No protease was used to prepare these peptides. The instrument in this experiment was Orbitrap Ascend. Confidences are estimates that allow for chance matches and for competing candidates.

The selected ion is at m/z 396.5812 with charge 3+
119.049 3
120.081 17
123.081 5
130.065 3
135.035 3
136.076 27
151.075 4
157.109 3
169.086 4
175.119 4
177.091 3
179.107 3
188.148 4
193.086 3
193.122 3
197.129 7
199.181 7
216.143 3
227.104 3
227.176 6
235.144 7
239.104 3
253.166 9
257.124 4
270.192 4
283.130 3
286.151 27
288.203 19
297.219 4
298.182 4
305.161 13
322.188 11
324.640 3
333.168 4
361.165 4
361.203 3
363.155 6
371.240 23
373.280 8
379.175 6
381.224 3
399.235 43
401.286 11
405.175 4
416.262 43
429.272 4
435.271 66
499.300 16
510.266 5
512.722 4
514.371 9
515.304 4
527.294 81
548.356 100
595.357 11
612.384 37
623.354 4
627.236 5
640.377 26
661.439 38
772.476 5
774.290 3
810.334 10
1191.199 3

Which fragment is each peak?
y2 +RF (322.188) | y3 +L (435.271) | y4 +L (548.356) | y5 +I (661.439) | b2 +RE (286.151) | b3 +I (399.235) | b4 +Q (527.294) | b5 +I (640.377) | y2-NH3 (305.161) | y6-NH3 (772.476) | b3-H2O (381.224) | b4-NH3 (510.266) | b5-NH3 (623.354) | a3 (371.240) | a4 (499.300) | a5 (612.384) | internal-IL-CO (199.181) | internal-IL (227.176) | internal-LR (270.192) | imm(F) (120.081)

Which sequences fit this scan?
* REIQILLRF 99%

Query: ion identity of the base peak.
m/z 548.356 corresponds to y4, i.e. the last 4 residues (LLRF), charge 1+.